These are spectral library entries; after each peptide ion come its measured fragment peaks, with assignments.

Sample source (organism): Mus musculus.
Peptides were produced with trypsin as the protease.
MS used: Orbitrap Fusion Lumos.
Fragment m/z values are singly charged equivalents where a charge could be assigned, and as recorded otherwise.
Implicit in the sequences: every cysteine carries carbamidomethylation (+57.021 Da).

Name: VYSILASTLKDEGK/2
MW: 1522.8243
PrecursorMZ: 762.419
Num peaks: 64
129.102 3 y1-H2O
136.075 6 imm(Y)
147.112 2 y1
173.128 2 int. SI-CO
201.123 2 int. SI
204.134 4 y2
226.118 3
230.113 1
235.143 14 a2
263.138 12 b2
314.207 3 int. SIL
315.166 2 y3-H2O
325.186 5
332.160 11 b3-H2O
333.178 3 y3
346.175 2 int. YSI-H2O
350.170 15 b3
364.187 1 int. YSI
369.223 2
374.229 2
417.248 4
435.257 3 a4
445.244 10 b4-H2O
448.202 4 y4
463.254 4 b4
477.268 3 int. YSIL
494.206 1
548.344 2
566.247 2
576.295 5 y5
592.261 2
647.375 2 b6
650.397 4
689.382 4 y6
734.374 6
744.361 5
747.453 3
748.453 10
767.402 3
790.429 8 y7
859.452 2 y8-H2O
868.452 4
877.460 30 y8
915.491 2
930.486 3 y9-H2O
948.497 52 y9
949.989 1
981.534 4
1043.572 2 y10-H2O
1061.581 51 y10
1109.589 2
1174.665 13 y11
1191.662 6 b11
1198.614 3
1200.622 5
1224.612 2
1243.688 2 y12-H2O
1261.697 52 y12
1320.709 6 b12
1424.759 13 y13
1505.825 6
1523.828 100 p
1783.952 2
2100.030 5
Posterior probability: 0.99